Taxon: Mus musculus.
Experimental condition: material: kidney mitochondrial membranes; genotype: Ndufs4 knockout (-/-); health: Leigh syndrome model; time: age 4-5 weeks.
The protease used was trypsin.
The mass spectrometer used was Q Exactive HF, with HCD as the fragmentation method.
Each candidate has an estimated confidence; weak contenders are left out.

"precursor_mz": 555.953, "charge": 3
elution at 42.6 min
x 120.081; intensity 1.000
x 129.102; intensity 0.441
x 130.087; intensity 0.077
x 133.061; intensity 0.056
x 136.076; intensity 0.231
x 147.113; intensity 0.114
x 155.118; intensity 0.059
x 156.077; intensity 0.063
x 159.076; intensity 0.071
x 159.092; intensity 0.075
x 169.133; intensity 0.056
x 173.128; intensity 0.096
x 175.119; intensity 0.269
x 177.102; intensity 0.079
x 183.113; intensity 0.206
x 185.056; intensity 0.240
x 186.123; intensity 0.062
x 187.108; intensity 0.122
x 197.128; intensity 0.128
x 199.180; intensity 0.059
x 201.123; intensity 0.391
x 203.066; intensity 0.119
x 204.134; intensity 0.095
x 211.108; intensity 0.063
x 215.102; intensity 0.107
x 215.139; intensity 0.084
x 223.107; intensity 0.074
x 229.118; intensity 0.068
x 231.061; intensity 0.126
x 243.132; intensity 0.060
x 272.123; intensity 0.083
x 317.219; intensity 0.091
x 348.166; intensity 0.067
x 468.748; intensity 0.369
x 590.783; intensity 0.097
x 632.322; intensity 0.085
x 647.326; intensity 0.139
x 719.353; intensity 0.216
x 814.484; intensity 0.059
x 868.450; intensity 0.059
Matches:
* EVGVDVAQHVAEDLGK, probability 90%
Modifications: none
Molecular formula: C71H116N20O26
Calculated mass: 1664.8370 Da
Backbone bonds with an ion: 6 of 15
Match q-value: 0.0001
Protein match: Trifunctional enzyme subunit alpha, mitochondrial (Hadha, Q8BMS1)
Residues: 590-605
Species: Mus musculus
Order not shown by the fragments: E1-V2, G3-Q8, H9-V10, A11-D13
Ions assigned:
x 120.081; intensity 1.000; ann ?
x 129.102; intensity 0.441; ann y1-18
x 130.087; intensity 0.077; ann y1-17
x 133.061; intensity 0.056; ann ?
x 136.076; intensity 0.231; ann ?
x 147.113; intensity 0.114; ann y1
x 155.118; intensity 0.059; ann ?
x 156.077; intensity 0.063; ann ?
x 159.076; intensity 0.071; ann ?
x 159.092; intensity 0.075; ann ?
x 169.133; intensity 0.056; ann ?
x 173.128; intensity 0.096; ann ?
x 175.119; intensity 0.269; ann ?
x 177.102; intensity 0.079; ann ?
x 183.113; intensity 0.206; ann ?
x 185.056; intensity 0.240; ann ?
x 186.123; intensity 0.062; ann y2-18
x 187.108; intensity 0.122; ann y2-17
x 197.128; intensity 0.128; ann ?
x 199.180; intensity 0.059; ann ?
x 201.123; intensity 0.391; ann a2
x 203.066; intensity 0.119; ann ?
x 204.134; intensity 0.095; ann y2
x 211.108; intensity 0.063; ann b2-18
x 215.102; intensity 0.107; ann ?
x 215.139; intensity 0.084; ann ?
x 223.107; intensity 0.074; ann ?
x 229.118; intensity 0.068; ann b2
x 231.061; intensity 0.126; ann ?
x 243.132; intensity 0.060; ann ?
x 272.123; intensity 0.083; ann ?
x 317.219; intensity 0.091; ann y3
x 348.166; intensity 0.067; ann ?
x 468.748; intensity 0.369; ann ?
x 590.783; intensity 0.097; ann ?
x 632.322; intensity 0.085; ann y6
x 647.326; intensity 0.139; ann ?
x 719.353; intensity 0.216; ann ?
x 814.484; intensity 0.059; ann ?
x 868.450; intensity 0.059; ann y8